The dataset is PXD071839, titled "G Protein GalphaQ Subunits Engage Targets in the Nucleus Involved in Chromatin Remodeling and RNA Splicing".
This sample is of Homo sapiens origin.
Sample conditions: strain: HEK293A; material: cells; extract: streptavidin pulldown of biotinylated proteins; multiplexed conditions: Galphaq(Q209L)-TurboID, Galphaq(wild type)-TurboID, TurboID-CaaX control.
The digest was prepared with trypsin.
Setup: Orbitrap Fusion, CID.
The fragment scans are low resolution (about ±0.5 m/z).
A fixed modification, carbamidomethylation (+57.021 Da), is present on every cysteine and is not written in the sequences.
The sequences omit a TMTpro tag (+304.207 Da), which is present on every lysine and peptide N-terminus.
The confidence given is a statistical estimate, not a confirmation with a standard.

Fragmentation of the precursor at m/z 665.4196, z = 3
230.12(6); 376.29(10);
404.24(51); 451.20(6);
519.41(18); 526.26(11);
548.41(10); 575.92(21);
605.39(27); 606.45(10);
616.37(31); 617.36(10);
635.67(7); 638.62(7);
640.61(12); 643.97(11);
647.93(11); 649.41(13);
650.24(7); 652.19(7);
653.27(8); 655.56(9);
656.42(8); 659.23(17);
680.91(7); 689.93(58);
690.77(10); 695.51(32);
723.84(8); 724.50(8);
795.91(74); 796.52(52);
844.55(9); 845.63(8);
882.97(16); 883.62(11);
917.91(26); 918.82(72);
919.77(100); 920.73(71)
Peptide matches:
1) VPDVEIKGPK, high
Calculated mass: 1993.2393 Da
Error: -1.2 ppm
Backbone bonds with an ion: 8 of 9
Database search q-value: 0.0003
Organism: Homo sapiens
Observed mass: 1993.237 Da
Order taken from the database: P2-D3
Peak labels: 376.29 (a1), 404.24 (b1), 451.20 (y1), 519.41 (y4++), 548.41 (y2), 575.92 (y5++), 605.39 (y3), 606.45 (y3 iso1), 616.37 (b3), 617.36 (b3 iso1), 640.61 (y6++), 680.91 (y7-H2O++), 689.93 (y7++), 695.51 (b7++), 723.84 (b8++), 795.91 (y9++), 844.55 (b5)